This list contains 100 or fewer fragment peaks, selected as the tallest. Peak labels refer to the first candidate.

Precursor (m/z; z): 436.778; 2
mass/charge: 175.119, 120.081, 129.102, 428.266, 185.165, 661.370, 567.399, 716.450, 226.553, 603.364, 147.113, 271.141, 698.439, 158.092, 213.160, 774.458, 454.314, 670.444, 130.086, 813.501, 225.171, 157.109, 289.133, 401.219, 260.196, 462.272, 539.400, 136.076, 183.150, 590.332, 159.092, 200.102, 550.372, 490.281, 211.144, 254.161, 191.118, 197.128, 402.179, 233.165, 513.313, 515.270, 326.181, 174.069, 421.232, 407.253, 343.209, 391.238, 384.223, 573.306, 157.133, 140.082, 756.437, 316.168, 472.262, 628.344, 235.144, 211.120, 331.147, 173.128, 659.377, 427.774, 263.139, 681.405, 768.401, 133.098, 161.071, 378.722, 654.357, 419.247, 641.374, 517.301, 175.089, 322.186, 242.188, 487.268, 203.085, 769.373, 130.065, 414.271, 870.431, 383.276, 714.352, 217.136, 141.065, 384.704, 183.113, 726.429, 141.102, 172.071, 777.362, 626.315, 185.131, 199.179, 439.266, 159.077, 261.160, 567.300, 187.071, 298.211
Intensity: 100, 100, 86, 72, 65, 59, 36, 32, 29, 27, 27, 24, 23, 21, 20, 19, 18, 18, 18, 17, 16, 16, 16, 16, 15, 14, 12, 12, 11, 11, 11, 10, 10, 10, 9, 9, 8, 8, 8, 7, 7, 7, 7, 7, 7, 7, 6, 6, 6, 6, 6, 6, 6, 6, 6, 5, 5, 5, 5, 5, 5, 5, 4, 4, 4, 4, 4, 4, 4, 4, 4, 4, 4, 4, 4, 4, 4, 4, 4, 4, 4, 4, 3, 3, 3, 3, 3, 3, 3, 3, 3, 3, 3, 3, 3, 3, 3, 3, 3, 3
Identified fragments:
| m/z | ion |
|---|---|
| 175.119 | y_1 |
| 419.247 | y_3 |
| 490.281 | y_4 |
| 603.364 | y_5 |
| 716.450 | y_6 |
| 383.276 | b_3 |
| 454.314 | b_4 |
| 567.399 | b_5 |
| 698.439 | b_6 |
| 157.109 | y_1-H2O |
| 158.092 | y_1-NH3 |
| 289.133 | y_2-NH3 |
| 550.372 | b_5-NH3 |
| 681.405 | b_6-NH3 |
| 539.400 | a_5 |
| 670.444 | a_6 |
| 427.774 | precursor-H2O^2 |
| 428.266 | precursor-NH3^2 |
| 298.211 | internal LIA |
| 316.168 | internal ALM |
Interpretation: RLIALMR
Assignment confidence: confident
PTMs: none | Chemical formula: C38H73N13O8S | Calculated mass: 871.5426 Da | Matched intensity: 33% | Backbone bonds with an ion: 6 of 6 | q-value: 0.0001 | Protein: Lon protease (lon, H9UA14) | Residues: 153-159 | Measured neutral mass: 871.541 Da | Order not fixed by the main ion series: none

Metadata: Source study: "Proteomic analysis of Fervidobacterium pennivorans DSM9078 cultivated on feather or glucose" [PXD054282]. Sample source (organism): Fervidobacterium pennivorans DSM 9078. Sample conditions: strain: DSM 9078; genome: CP003260. Proteolysis: trypsin. Analysis was carried out on Orbitrap Exploris 480.